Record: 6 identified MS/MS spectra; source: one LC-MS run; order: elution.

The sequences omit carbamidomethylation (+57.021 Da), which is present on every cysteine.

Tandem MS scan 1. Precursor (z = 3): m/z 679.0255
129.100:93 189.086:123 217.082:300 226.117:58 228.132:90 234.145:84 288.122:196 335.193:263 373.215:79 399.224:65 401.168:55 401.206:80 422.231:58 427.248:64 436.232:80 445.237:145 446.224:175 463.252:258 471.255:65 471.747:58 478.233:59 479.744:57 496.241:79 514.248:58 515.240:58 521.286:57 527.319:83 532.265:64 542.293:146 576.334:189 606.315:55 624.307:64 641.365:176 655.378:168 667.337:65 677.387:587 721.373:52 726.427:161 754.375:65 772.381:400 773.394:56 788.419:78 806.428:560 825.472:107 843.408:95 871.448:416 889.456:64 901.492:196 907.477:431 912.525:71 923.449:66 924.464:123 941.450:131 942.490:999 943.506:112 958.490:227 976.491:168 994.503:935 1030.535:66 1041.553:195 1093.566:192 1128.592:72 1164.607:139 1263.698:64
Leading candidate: SEAINKEVAVSTETLQTSK
Chance of being right: 0.99
Theoretical neutral mass: 2034.0481 Da
Intensity explained: 75%
Neutral mass: 2034.055 Da
Residues whose order the peaks leave open: S1-E2, K6-E7, S18-K19
Annotation: {"189.086": "a2", "217.082": "b2", "234.145": "y2", "288.122": "b3", "335.193": "y3", "399.224": "int EVAV", "401.206": "b4", "436.232": "b8(2+)", "445.237": "y4-H2O", "446.224": "y4-NH3", "463.252": "y4", "471.255": "int NKEV", "471.747": "b9(2+)", "515.240": "b5", "521.286": "b10(2+)", "576.334": "y5", "606.315": "b12-H2O(2+)", "677.387": "y6", "721.373": "b14-H2O(2+)", "754.375": "b7-H2O", "772.381": "b7", "788.419": "y7-H2O", "806.428": "y7", "871.448": "b8", "889.456": "y8-H2O", "901.492": "y17-NH3(2+)", "907.477": "y8", "924.464": "b9-H2O", "942.490": "b9", "976.491": "y9-H2O", "994.503": "y9", "1041.553": "b10", "1093.566": "y10", "1128.592": "b11", "1164.607": "y11", "1263.698": "y12"}

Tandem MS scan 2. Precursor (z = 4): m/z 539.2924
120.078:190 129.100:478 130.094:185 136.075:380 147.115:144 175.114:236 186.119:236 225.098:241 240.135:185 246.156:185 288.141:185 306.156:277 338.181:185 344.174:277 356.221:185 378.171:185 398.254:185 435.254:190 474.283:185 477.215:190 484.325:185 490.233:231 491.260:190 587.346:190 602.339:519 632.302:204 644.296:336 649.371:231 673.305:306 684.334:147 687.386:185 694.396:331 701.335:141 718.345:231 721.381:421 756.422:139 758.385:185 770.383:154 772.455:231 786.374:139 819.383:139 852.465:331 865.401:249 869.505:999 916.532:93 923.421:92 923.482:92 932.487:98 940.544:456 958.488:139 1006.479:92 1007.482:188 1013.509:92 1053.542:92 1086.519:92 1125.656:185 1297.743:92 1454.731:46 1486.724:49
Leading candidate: VSHKEFETAGKAPGLQIWR
Chance of being right: 0.90
Theoretical neutral mass: 2153.1382 Da
Intensity explained: 33%
Neutral mass: 2153.140 Da
Residues whose order the peaks leave open: V1-E7, T8-A9, G14-L15, I17-R19
Annotation: {"120.078": "imm. F", "306.156": "b3-H2O", "344.174": "y2-NH3", "435.254": "y7(2+)", "474.283": "y3", "602.339": "y4", "649.371": "y12(2+)", "772.455": "y6", "852.465": "y7-NH3", "869.505": "y7", "940.544": "y8", "1086.519": "b10", "1125.656": "y10", "1297.743": "y12"}

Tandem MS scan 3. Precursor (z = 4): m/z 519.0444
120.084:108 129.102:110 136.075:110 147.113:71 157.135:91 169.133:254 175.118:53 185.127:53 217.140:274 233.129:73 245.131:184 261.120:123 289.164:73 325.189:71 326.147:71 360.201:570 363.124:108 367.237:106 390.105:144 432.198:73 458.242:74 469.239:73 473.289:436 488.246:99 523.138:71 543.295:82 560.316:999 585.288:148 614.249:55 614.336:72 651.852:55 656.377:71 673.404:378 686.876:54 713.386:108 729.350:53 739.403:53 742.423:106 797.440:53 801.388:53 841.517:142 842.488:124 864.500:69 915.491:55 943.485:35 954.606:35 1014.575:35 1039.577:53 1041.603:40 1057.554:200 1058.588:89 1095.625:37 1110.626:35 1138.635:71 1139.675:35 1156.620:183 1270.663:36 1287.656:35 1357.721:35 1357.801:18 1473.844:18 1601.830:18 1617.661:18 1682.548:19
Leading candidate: LMSDLKKPGAPYVLSLANR
Chance of being right: 0.90
Theoretical neutral mass: 2072.1452 Da
Intensity explained: 48%
Neutral mass: 2072.148 Da
Residues whose order the peaks leave open: L1-M2, S3-P11, Y12-V13
Annotation: {"136.075": "imm. Y", "157.135": "int LA-CO", "175.118": "y1", "185.127": "int LA", "217.140": "a2", "245.131": "b2", "289.164": "y2", "360.201": "y3", "473.289": "y4", "543.295": "y5-NH3", "560.316": "y5", "656.377": "y6-NH3", "673.404": "y6", "1014.575": "y9-H2O", "1138.635": "b11"}

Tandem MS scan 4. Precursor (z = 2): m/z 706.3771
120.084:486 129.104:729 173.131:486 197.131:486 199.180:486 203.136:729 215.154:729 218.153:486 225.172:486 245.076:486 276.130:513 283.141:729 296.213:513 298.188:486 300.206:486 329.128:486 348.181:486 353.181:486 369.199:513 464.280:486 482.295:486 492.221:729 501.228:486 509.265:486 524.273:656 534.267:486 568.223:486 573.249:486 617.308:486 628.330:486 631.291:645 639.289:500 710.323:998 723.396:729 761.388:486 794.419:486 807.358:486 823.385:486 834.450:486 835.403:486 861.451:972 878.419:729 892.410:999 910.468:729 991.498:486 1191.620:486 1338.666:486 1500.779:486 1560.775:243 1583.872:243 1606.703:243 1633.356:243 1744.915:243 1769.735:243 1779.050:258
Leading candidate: YFAQEAISVLSLA
Chance of being right: 0.90
Theoretical neutral mass: 1410.7395 Da
Intensity explained: 21%
Neutral mass: 1410.740 Da
Residues whose order the peaks leave open: Y1-E5, S8-S11, L12-A13
Annotation: {"203.136": "y2", "283.141": "a2", "492.221": "b4-H2O", "639.289": "b5", "710.323": "b6", "823.385": "b7", "892.410": "b8-H2O", "991.498": "b9-H2O", "1191.620": "b11-H2O"}

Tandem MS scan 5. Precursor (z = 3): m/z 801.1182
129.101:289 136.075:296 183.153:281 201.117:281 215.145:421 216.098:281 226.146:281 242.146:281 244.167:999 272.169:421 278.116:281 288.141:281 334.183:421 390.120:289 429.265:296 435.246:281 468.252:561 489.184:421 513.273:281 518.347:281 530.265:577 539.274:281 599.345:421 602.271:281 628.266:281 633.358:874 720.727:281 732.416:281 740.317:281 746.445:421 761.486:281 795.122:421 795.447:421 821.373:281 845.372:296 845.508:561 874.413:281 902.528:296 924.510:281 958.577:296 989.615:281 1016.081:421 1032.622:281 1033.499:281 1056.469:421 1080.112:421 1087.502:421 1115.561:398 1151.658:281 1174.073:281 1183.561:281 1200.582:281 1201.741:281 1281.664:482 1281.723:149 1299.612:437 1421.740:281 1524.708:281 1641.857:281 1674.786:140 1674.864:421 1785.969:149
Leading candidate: ELKDICNDVLVLLDKYLIPK
Chance of being right: 0.90
Theoretical neutral mass: 2400.3338 Da
Intensity explained: 31%
Neutral mass: 2400.333 Da
Residues whose order the peaks leave open: E1-L2, D4-I5, C6-V9, V11-L12, L13-D14, K15-I18, P19-K20
Annotation: {"129.101": "y1-H2O", "136.075": "imm. Y", "244.167": "y2", "468.252": "b4-H2O", "599.345": "b5", "761.486": "y6", "795.122": "prec-H2O(3+)", "795.447": "prec-NH3(3+)", "989.615": "y8", "1016.081": "y17(2+)", "1080.112": "y18(2+)", "1087.502": "b9", "1183.561": "b10-NH3", "1200.582": "b10", "1201.741": "y10", "1281.664": "b11-H2O", "1785.969": "y15-NH3"}

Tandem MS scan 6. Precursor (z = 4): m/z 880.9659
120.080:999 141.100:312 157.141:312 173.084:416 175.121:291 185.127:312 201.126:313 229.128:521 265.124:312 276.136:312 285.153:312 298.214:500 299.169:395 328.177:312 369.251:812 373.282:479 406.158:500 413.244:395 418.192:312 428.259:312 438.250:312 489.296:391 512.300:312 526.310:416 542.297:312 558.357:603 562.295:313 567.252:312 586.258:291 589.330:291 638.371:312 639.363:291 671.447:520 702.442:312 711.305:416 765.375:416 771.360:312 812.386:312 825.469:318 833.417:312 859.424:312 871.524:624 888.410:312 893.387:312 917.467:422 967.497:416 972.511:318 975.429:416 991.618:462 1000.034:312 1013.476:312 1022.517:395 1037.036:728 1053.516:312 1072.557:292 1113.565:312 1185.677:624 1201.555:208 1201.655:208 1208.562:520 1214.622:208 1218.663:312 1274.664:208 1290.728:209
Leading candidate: AIIAIVEVFEEYAGTDEQKTQLSNAELGQLIK
Chance of being right: 0.90
Theoretical neutral mass: 3519.8348 Da
Intensity explained: 32%
Neutral mass: 3519.834 Da
Residues whose order the peaks leave open: A1-I2, I5-Y12, G14-Q21, L22-N24, A25-E26, G28-Q29, L30-K32
Annotation: {"120.080": "imm. F", "185.127": "b2", "298.214": "b3", "299.169": "int LGQ", "369.251": "b4", "373.282": "y3", "406.158": "int FEE", "558.357": "y5", "671.447": "y6", "871.524": "y8", "1000.034": "y18-NH3(2+)", "1037.036": "y19(2+)", "1072.557": "y20(2+)", "1185.677": "y11"}

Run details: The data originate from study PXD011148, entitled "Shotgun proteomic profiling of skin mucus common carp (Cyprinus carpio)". The sample was prepared from Cyprinus carpio. Conditions of this sample: material: skin mucus; treatment: Ichthyophthirius multifiliis exposure by cohabitation; time: 1 day post-exposure; group: exposed 1 day. The proteins were cleaved with trypsin. MS instrument: TripleTOF 5600.